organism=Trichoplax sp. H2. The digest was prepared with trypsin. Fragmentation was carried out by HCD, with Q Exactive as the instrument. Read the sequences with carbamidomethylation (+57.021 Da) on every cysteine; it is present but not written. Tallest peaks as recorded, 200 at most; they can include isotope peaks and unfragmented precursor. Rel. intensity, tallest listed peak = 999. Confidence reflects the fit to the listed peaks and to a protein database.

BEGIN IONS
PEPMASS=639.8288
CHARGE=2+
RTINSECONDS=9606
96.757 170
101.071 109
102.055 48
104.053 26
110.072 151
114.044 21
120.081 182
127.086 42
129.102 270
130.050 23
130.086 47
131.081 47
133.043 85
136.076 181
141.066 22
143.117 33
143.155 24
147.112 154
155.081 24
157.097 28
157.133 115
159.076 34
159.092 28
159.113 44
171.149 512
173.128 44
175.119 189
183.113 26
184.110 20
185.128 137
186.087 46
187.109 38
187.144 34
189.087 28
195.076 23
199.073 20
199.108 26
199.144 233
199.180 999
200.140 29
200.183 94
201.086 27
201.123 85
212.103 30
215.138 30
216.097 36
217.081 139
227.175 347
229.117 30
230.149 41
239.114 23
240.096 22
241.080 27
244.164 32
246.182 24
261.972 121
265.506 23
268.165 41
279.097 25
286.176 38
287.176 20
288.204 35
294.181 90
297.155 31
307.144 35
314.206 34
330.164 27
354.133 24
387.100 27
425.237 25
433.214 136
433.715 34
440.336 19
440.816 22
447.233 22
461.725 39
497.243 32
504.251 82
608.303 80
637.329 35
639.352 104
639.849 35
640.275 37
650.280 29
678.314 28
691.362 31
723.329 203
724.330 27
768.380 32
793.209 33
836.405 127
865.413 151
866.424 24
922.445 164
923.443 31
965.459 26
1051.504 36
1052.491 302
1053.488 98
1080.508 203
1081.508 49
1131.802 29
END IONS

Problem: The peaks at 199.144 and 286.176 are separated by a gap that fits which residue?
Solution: Between the peaks lies a gap of 87.032, matching serine (S), for which the residue mass is 87.032.

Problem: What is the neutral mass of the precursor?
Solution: The calculation (m/z − 1.00728) × 2 returns 1277.643 Da.

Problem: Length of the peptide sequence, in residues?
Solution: The peptide is 12 residues long.

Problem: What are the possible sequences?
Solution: VVSAGPMGYELR
Confidence in the match: 99%

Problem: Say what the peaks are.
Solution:
171.149 → a2
199.144 → b2
1080.508 → y10
175.119 → y1
136.076 → immonium Y
922.445 → y8
865.413 → y7
433.214 → y7(2+)
1081.508 → y10 M+1
102.055 → immonium E
268.165 → b3-H2O
461.725 → y8(2+)
286.176 → b3
216.097 → int(SAG)
288.204 → y2
637.329 → y5
433.715 → y7(2+) M+1
497.243 → y9(2+)
923.443 → y8 M+1
104.053 → immonium M
866.424 → y7 M+1

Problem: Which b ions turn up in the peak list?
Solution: b2 and b3.

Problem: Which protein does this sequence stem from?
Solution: Large ribosomal subunit protein eL22 (TRIADDRAFT_18459, B3RI65, Trichoplax adhaerens), residues 89 to 100.

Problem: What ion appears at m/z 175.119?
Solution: The ion observed at m/z 175.119 is y1. It represents the last residue (R), charge 1+.

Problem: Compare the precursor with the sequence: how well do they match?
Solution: Taking 639.8292 as the calculated m/z, the error equals -0.6 ppm.